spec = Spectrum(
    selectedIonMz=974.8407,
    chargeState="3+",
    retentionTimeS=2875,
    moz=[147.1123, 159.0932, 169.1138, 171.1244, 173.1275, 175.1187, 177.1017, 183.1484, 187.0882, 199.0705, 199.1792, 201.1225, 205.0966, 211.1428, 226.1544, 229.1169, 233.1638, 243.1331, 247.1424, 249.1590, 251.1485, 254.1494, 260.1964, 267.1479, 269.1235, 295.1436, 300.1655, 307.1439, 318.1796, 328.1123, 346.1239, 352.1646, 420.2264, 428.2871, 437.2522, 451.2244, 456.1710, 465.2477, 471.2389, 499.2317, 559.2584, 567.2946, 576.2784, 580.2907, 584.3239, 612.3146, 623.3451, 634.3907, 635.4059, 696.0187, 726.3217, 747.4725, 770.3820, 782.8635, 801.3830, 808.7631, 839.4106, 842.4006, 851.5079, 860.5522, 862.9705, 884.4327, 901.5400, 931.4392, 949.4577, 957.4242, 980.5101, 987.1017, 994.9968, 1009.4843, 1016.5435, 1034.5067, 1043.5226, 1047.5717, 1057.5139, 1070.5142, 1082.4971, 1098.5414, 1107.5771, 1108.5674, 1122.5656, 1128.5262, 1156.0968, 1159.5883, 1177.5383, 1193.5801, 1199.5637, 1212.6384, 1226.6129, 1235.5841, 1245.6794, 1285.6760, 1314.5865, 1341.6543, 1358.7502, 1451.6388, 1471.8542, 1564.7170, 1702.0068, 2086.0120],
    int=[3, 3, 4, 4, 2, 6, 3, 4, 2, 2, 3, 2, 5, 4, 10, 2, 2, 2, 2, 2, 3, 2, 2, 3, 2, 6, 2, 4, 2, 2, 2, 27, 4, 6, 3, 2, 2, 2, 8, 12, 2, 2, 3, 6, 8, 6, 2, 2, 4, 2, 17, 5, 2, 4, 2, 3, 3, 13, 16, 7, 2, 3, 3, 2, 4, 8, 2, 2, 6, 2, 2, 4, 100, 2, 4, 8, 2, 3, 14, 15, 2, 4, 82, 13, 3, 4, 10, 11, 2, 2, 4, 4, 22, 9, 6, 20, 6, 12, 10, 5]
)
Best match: GFFFLPKPPTLILHDEIDYVEFER
Assignment confidence: high, 99%
Lower-ranked matches: none found
Modified residues: none
Monoisotopic mass: 2921.5004 Da
Precursor error: -0.0 ppm
Share of listed intensity explained: 68%
Bond coverage: 17 of 23
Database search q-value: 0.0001
Order not shown by the fragments: G1-F2, P9-L11, Y19-E21, F22-E23
Peak assignments: {"175.1187": "y1", "177.1017": "a2", "183.1484": "int LP-CO", "187.0882": "b2-H2O", "201.1225": "int ID-CO", "205.0966": "b2", "211.1428": "int LP", "226.1544": "int PK", "229.1169": "int ID", "243.1331": "int EI", "251.1485": "int LH", "267.1479": "int FF-CO", "295.1436": "int FF", "352.1646": "b3", "451.2244": "y3", "471.2389": "a4", "499.2317": "b4", "584.3239": "a5", "612.3146": "b5", "623.3451": "b11^2", "634.3907": "int PKPPTL", "635.4059": "int PPTLIL", "726.3217": "y11^2", "782.8635": "y12^2", "839.4106": "y13^2", "842.4006": "y6", "957.4242": "y7", "994.9968": "y16^2", "1034.5067": "y17-H2O^2", "1043.5226": "y17^2", "1070.5142": "y8", "1107.5771": "y18^2", "1156.0968": "y19^2", "1199.5637": "y9", "1212.6384": "y20^2", "1245.6794": "b11", "1314.5865": "y10", "1451.6388": "y11", "1471.8542": "b13", "1564.7170": "y12", "2086.0120": "y17"}

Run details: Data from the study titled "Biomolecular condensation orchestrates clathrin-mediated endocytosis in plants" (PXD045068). Sample organism: Arabidopsis thaliana. Digestion: trypsin. Analysis was carried out on Q Exactive.